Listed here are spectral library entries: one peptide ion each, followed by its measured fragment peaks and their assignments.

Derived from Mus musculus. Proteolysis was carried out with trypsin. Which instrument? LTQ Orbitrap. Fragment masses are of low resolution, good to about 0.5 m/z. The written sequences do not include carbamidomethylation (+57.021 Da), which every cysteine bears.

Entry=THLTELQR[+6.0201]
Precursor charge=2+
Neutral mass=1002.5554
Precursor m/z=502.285
| m/z (Th) | height | Annotation |
| :--- | :--- | :--- |
| 167.24 | 21 |  |
| 178.17 | 15 |  |
| 181.30 | 14 |  |
| 193.24 | 20 |  |
| 195.18 | 120 |  |
| 221.10 | 24 | b2-H2O |
| 222.14 | 39 |  |
| 239.14 | 374 | b2 |
| 291.21 | 21 | y2-H2O |
| 309.36 | 20 | y2 |
| 334.39 | 35 |  |
| 348.01 | 26 |  |
| 352.20 | 246 | b3 |
| 363.20 | 20 |  |
| 380.33 | 18 |  |
| 384.48 | 35 |  |
| 391.07 | 26 |  |
| 393.75 | 18 |  |
| 420.44 | 38 |  |
| 421.34 | 31 |  |
| 422.31 | 78 | y3 |
| 428.01 | 27 |  |
| 429.11 | 138 |  |
| 429.99 | 169 |  |
| 431.06 | 15 |  |
| 435.01 | 15 |  |
| 442.87 | 22 |  |
| 447.80 | 50 |  |
| 451.80 | 165 | y7^2 |
| 453.22 | 42 | b4 |
| 454.28 | 19 |  |
| 455.55 | 24 |  |
| 456.53 | 167 |  |
| 457.48 | 20 |  |
| 462.86 | 40 |  |
| 464.62 | 91 |  |
| 465.29 | 509 |  |
| 465.96 | 469 |  |
| 466.83 | 50 |  |
| 471.19 | 16 |  |
| 471.82 | 58 |  |
| 475.64 | 244 |  |
| 476.38 | 15 |  |
| 477.54 | 51 |  |
| 478.14 | 31 |  |
| 480.14 | 65 |  |
| 483.58 | 76 |  |
| 484.62 | 108 |  |
| 489.74 | 32 |  |
| 492.44 | 429 |  |
| 493.34 | 633 | precursor-H2O^2 |
| 494.48 | 16 |  |
| 550.74 | 14 |  |
| 551.44 | 49 | y4 |
| 564.15 | 16 |  |
| 582.21 | 37 |  |
| 651.29 | 24 |  |
| 652.40 | 510 | y5 |
| 653.32 | 17 | y5 13C |
| 695.34 | 29 | b6 |
| 747.26 | 39 |  |
| 765.31 | 1000 | y6 |
| 766.48 | 68 | y6 13C |
| 823.44 | 37 | b7 |
//
Chance of being right: 99%